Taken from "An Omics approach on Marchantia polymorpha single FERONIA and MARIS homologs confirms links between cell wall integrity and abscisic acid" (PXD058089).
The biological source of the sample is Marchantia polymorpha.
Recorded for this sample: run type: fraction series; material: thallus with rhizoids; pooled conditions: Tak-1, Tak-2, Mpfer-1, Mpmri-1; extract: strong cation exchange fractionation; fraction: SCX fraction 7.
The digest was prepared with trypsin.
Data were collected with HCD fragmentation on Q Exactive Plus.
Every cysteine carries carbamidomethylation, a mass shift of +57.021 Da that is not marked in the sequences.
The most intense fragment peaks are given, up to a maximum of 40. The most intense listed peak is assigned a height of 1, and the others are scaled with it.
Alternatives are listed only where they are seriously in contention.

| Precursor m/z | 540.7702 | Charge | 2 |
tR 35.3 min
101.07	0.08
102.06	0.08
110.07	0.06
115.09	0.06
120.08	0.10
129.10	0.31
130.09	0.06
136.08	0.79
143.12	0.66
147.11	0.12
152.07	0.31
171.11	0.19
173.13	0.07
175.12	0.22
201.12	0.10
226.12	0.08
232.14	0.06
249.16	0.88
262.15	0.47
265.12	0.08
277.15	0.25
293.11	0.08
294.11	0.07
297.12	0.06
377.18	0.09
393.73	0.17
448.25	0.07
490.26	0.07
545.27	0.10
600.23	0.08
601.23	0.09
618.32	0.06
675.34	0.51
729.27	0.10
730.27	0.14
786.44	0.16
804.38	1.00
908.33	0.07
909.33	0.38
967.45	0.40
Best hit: IYEGQLDSR, 99%
Molecular formula: C46H73N13O17; Mass error: +1.0 ppm; Matched intensity: 58%; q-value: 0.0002; Precursor neutral mass: 1079.526 Da; Residues whose order the peaks leave open: none
Annotation: Q immonium (101.07) | E immonium (102.06) | Y immonium (136.08) | y1 (175.12) | a2 (249.16) | y2 (262.15) | int YE-CO (265.12) | b2 (277.15) | int YE (293.11) | y3 (377.18) | y4 (490.26) | y5 (618.32) | y6 (675.34) | y7 (804.38) | y8 (967.45)